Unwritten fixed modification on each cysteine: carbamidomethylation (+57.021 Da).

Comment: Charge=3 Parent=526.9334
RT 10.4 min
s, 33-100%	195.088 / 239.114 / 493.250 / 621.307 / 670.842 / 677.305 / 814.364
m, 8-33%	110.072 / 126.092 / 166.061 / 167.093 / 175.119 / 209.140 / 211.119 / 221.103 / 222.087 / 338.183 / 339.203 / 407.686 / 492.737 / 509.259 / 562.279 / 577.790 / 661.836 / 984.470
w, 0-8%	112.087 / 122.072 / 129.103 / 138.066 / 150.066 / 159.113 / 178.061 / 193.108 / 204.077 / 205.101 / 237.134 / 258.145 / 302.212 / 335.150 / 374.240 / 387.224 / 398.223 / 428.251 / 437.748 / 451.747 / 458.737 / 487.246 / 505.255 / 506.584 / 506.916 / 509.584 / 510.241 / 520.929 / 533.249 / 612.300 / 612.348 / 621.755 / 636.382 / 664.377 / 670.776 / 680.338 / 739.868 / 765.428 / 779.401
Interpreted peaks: 110.072 is Imm-H; 112.087 is Imm-R-NH3; 175.119 is y(1)+; 209.140 is a(2)+; 237.134 is b(2)+; 338.183 is b(3)+; 492.737 is b(9)++; 520.929 is precursor-H2O+++; 577.790 is y(9)++; 612.300 is b(11)-H2O++; 621.307 is b(11)++; 984.470 is b(9)+
Proposed peptide: HVTSTNKESEKYR
Assignment confidence: 90%
PTMs: none | Elemental formula: C66H107N21O24 | Matched intensity: 24% | Backbone bonds with an ion: 6 of 12 | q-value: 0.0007 | Organism: Homo sapiens | Residues whose order the peaks leave open: H1-V2, T5-S9, E10-K11

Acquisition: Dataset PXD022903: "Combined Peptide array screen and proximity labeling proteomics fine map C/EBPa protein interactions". This one is from Homo sapiens. The study maps protein interactions of the transcription factor C/EBPα in myeloid cells, combining peptide array pulldowns (PRISMA) with BioID proximity labeling. In BioID, NB4 cells expressing doxycycline-inducible C/EBPα fused to the BirA* biotin ligase (isoforms p42, p30, and an arginine-to-leucine mutant of p30) are compared with cells expressing the ligase only or with non-induced cells. The protease used was trypsin. Peptides were fragmented with HCD.